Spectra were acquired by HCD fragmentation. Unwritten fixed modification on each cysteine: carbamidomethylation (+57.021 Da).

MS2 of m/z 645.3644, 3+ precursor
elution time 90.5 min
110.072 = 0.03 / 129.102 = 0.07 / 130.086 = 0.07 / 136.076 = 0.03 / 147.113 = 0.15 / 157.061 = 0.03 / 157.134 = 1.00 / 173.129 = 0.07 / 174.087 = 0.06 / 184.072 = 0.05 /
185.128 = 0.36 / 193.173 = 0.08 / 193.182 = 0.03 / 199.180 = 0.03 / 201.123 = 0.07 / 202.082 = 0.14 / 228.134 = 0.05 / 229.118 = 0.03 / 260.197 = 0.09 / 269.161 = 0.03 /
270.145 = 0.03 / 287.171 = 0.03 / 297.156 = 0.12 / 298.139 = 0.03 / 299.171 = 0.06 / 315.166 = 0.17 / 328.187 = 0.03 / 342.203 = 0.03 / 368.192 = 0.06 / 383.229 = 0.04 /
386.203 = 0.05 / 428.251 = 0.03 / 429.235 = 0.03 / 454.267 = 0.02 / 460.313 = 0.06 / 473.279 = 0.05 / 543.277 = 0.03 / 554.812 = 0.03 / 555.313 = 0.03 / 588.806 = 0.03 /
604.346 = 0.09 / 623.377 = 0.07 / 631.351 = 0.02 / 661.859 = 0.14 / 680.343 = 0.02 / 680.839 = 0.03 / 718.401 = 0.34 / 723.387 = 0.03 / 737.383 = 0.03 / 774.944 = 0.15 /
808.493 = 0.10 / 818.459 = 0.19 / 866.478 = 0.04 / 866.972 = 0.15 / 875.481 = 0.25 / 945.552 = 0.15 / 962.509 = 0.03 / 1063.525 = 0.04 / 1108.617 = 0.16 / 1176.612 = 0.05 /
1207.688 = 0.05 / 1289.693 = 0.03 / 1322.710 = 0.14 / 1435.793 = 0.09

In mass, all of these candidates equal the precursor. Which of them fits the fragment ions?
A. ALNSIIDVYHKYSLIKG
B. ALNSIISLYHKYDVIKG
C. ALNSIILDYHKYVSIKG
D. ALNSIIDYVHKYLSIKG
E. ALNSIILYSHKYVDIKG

ALNSIIDVYHKYSLIKG, listed as A.

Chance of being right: 99%
Marked peaks:
mz,ion
110.072,Imm-H
136.076,Imm-Y
157.134,a2+
173.129,int SI-CO
174.087,int NS-CO
184.072,int NS-H2O
185.128,b2+
201.123,int SI
202.082,int NS
228.134,int LN
229.118,int ID
297.156,int LNS-H2O
299.171,b3+
315.166,int LNS
328.187,int IDV
342.203,int IID
368.192,b4-H2O+
386.203,b4+
428.251,int LNSI
429.235,int SIID
473.279,y8++
554.812,y9++
555.313,y9++ iso1
604.346,y10++
661.859,y11++
718.401,y12++
774.944,y13++
808.493,y7+
818.459,y14++
866.478,y15-H2O++
866.972,y15-NH3++
875.481,y15++
945.552,y8+
1108.617,y9+
1207.688,y10+
1322.710,y11+
1435.793,y12+